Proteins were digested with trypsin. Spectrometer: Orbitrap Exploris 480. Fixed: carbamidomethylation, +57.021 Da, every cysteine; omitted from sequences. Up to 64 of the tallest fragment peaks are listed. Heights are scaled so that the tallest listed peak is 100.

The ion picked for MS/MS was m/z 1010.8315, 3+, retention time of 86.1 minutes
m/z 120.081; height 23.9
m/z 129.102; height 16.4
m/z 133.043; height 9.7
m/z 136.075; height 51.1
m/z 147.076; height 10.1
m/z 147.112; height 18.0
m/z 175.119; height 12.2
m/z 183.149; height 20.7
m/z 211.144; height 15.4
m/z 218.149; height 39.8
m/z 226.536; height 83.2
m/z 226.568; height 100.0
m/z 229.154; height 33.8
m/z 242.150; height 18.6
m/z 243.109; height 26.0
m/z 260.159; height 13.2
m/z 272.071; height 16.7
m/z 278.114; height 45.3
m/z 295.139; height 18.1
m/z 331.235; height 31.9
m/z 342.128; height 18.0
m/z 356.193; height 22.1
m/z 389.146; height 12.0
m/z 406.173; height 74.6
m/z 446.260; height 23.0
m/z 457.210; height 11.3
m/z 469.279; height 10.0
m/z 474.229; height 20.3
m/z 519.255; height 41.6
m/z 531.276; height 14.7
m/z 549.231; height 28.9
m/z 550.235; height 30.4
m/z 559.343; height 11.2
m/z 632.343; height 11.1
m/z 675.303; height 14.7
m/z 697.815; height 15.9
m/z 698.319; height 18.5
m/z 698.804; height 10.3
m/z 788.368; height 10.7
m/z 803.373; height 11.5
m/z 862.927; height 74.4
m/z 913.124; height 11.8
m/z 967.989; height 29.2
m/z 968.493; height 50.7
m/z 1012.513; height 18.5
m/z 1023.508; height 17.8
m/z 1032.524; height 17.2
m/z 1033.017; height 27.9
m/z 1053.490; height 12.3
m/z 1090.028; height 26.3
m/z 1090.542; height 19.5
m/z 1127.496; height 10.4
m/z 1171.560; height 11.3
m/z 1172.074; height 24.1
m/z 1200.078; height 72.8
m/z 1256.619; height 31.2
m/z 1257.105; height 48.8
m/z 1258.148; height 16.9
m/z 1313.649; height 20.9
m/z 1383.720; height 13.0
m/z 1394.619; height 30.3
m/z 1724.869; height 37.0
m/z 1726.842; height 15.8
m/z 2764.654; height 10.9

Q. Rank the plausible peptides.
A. YNQLLGYDEPIPEDGYRGEYVIDIAK
Confidence in the match: 99%
Could also be: none

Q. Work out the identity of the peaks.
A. {"147.112": "y1+", "218.149": "y2+", "331.235": "y3+", "446.260": "y4+", "559.343": "y5+", "1383.720": "y12+", "1724.869": "y15+", "862.927": "y15++", "967.989": "y17++", "1032.524": "y18++", "1090.028": "y19++", "1171.560": "y20++", "1200.078": "y21++", "1256.619": "y22++", "278.114": "b2+", "406.173": "b3+", "519.255": "b4+", "632.343": "b5+", "129.102": "y1-H2O+", "1023.508": "y18-H2O++", "389.146": "b3-NH3+", "183.149": "internal PI-CO", "211.144": "internal PI", "242.150": "internal QL", "243.109": "internal NQ", "342.128": "internal DEP", "356.193": "internal NQL", "469.279": "internal NQLL", "136.075": "imm. Y", "968.493": "y17++ M+1", "1033.017": "y18++ M+1"}

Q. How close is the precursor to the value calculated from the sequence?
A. The deviation from the calculated m/z of 1010.8292 is +2.3 ppm.

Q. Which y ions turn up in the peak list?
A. y1, y2, y3, y4, y5, y12, y15, y17, y18, y19, y20, y21 and y22.

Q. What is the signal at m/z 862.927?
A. The signal at m/z 862.927 corresponds to y15++, namely the last 15 residues (PEDGYRGEYVIDIAK), charge 2+.